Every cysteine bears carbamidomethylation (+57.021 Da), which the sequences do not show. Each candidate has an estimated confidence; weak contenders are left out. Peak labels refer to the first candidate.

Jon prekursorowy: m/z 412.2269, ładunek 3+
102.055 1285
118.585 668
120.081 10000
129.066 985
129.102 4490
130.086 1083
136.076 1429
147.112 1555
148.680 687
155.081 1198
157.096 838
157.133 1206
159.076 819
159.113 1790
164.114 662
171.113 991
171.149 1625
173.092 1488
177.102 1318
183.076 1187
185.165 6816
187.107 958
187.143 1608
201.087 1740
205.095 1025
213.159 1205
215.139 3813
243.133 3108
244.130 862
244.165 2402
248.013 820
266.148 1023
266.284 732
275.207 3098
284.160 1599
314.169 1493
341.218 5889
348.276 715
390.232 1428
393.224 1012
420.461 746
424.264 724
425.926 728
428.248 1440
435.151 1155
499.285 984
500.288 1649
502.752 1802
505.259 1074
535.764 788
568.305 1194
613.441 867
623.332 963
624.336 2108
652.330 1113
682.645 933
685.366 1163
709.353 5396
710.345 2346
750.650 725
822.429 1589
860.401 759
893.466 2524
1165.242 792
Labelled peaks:
Imm-E	102.055
Imm-F	120.081
y1-H2O	129.102
y1-NH3	130.086
y1	147.112
a2	185.165
y3-NH3++	187.107
b2	213.159
y4-H2O++	244.130
y2	275.207
internal-LEA	314.169
y3	390.232
internal-GFDD	435.151
y9-H2O++	502.752
y4	505.259
y10++	568.305
y5	652.330
y6	709.353
y7	822.429
y8	893.466
Putative IDs:
* VLEALGFDDKK | 0.99
Modifications: none | Formula: C56H91N13O18 | Calculated mass: 1233.6605 Da | Precursor error: -1.3 ppm | Intensity explained: 45% | Cleavages seen: 10 of 10 | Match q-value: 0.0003 | Protein match: Clp R domain-containing protein (AXG93_1467s1190, A0A176WK36) | Location: 227-237 | Measured neutral mass: 1233.659 Da | Order not fixed by the main ion series: none

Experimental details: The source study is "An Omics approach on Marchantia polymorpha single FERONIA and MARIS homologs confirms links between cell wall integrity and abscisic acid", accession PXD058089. This one is from Marchantia polymorpha. The sample: run type: fraction series; material: thallus with rhizoids; pooled conditions: Tak-1, Tak-2, Mpfer-1, Mpmri-1; extract: strong cation exchange fractionation; fraction: SCX fraction 6. The protease here was trypsin. Spectra were recorded on Q Exactive Plus using HCD fragmentation.